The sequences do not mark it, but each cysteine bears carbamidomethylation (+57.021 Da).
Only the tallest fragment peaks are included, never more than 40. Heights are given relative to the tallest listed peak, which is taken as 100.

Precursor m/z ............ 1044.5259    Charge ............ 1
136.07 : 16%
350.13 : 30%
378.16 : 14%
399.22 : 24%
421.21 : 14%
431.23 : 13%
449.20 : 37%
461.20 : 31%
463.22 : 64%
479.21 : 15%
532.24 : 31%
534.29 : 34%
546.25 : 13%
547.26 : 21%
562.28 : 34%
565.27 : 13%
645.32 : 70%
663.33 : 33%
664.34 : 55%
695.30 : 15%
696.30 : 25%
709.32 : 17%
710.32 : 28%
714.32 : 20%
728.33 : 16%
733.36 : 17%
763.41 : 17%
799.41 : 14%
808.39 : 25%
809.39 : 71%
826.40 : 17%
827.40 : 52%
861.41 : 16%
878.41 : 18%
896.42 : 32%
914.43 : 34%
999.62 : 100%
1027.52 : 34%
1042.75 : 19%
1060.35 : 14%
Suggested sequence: IAYDVTYSL (45%)
Fragment ions:
136.07,Imm-Y
350.13,internal AYD
378.16,internal YDV
449.20,internal AYDV
463.22,b4
479.21,internal YDVT
534.29,a5
562.28,b5
645.32,b6-H2O
663.33,b6
808.39,b7-H2O
826.40,b7
1027.52,precursor-NH3

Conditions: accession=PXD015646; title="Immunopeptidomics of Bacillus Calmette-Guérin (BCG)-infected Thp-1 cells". No protease was added before measurement. The instrument was Orbitrap Fusion Lumos.